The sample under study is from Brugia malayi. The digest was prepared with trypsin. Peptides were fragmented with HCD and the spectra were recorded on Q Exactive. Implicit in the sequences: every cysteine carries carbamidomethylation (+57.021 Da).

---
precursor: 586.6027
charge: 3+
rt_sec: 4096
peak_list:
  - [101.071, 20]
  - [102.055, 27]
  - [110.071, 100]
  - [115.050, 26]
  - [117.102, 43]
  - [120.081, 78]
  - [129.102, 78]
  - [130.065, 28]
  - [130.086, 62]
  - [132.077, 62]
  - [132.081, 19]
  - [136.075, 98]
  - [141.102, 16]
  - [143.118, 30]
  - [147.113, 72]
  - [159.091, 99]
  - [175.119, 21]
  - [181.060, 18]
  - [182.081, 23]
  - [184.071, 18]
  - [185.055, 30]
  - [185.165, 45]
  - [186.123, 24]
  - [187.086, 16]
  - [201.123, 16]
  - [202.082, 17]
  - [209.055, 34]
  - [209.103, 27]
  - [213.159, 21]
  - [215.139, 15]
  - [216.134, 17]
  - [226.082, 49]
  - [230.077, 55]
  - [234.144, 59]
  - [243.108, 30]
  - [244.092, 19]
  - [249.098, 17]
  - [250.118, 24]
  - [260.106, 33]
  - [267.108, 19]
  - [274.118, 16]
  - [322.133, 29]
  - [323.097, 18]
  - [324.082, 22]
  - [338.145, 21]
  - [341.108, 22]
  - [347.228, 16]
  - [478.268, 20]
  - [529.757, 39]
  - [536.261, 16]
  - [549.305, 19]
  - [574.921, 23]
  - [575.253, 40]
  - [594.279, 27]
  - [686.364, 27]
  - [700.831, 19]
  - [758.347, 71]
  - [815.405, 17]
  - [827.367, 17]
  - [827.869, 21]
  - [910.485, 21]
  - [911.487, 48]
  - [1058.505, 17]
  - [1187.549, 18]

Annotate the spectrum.
101.071 -> imm. Q | 102.055 -> imm. E | 110.071 -> imm. H | 129.102 -> y1-H2O | 130.086 -> y1-NH3 | 147.113 -> y1 | 159.091 -> imm. W | 216.134 -> y2-H2O | 226.082 -> b2-NH3 | 234.144 -> y2 | 243.108 -> b2 | 338.145 -> int(EHA) | 341.108 -> b3-NH3 | 347.228 -> y3 | 478.268 -> y4 | 529.757 -> y9++ | 549.305 -> y5 | 594.279 -> y10++ | 686.364 -> y6 | 700.831 -> y12++ | 758.347 -> y13++ | 815.405 -> y7 | 1058.505 -> y9 | 1187.549 -> y10

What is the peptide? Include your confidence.
NQDNVEGWEHAMLSK
Probability: 99%